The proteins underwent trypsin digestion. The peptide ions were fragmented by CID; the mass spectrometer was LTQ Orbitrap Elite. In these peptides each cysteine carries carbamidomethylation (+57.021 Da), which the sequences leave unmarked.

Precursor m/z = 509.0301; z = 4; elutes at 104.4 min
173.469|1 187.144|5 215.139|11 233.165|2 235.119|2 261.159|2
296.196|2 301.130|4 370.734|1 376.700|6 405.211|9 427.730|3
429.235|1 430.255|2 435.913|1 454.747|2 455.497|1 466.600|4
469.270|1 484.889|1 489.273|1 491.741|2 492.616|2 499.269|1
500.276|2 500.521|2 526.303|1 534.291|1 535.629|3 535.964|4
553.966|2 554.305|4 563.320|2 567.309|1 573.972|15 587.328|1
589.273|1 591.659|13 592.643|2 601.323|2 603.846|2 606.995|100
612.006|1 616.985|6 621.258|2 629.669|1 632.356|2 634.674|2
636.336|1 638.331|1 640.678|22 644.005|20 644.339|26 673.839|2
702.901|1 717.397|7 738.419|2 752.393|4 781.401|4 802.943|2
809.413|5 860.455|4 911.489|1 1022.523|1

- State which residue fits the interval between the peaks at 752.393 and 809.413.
  Difference 57.020, in line with glycine (G) (residue mass 57.021).

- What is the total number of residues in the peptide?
  The peptide has 19 residues.

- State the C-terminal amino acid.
  Lysine, K.

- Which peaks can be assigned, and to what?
  * 526.303 = y4
* 752.393 = y6 +PE
* 376.700 = y6^2
* 809.413 = y7 +G
* 405.211 = y7^2
* 454.747 = y8^2 +V
* 435.913 = y12^3
* 702.901 = y13^2 +V
* 738.419 = y14^2 +A
* 492.616 = y14^3
* 802.943 = y15^2 +E
* 535.629 = y15^3
* 860.455 = y16^2 +D
* 573.972 = y16^3
* 606.995 = y17^3 +V
* 455.497 = y17^4
* 640.678 = y18^3 +T
* 215.139 = b2 +LT
* 429.235 = b4 +VD
* 563.320 = b11^2
* 629.669 = b18^3
* 296.196 = b3-H2O
* 554.305 = b11-H2O^2
* 603.846 = b12-H2O^2
* 632.356 = b13-H2O^2
* 187.144 = a2
* 535.964 = y15^3 iso1

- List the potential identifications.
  {"LTVDEAVRAGLVGPELHEK": "high"}